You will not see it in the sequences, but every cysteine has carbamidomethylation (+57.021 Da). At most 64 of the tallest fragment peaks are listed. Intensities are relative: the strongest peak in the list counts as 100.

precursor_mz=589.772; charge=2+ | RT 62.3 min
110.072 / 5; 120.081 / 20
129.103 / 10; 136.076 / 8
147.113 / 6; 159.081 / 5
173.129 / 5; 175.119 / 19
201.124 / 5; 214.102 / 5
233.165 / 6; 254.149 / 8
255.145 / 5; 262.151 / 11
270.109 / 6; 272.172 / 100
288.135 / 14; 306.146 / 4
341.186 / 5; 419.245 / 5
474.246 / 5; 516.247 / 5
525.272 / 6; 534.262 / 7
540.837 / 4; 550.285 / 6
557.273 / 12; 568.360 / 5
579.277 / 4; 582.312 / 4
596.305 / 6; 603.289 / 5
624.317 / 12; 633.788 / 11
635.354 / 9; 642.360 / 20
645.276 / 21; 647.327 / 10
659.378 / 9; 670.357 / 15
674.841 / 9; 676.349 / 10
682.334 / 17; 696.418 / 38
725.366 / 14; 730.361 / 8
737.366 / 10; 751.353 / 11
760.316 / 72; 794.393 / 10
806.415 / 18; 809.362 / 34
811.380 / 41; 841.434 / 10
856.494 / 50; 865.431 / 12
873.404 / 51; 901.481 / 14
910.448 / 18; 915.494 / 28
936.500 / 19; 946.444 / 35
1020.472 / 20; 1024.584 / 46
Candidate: ASFLDEEDPR
Match confidence: 99%
Other possibilities: none
Calculated mass: 1177.5251 Da; Cleavages seen: 7 of 9; Source protein: RNA binding protein, putative (BN1205_041250, B9QR13); Position in protein: 441-450; Species: Toxoplasma gondii; Precursor neutral mass: 1177.529 Da; Order not shown by the fragments: A1-S2, E7-D8
Annotated peaks:
- 120.081: imm. F
- 175.119: y1
- 255.145: y2-NH3
- 272.172: y2
- 288.135: b3-H2O
- 306.146: b3
- 516.247: y4
- 534.262: b5
- 645.276: y5
- 760.316: y6
- 873.404: y7
- 1020.472: y8

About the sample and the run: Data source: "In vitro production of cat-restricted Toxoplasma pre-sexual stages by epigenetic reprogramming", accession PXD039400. Species listed for the study: Homo sapiens and Toxoplasma gondii RH. Sample details: strain: RH AP2XII-1 mAID / AP2XI-2 mAID; material: infected human foreskin fibroblast cells; genotype: AP2XII-1 and AP2XI-2 conditional double knockdown (auxin-inducible degron); treatment: indole-3-acetic acid (AP2 depletion); time: 48 h; medium: DMEM with 10% fetal bovine serum. The proteins underwent trypsin digestion. Spectra from Q Exactive HF.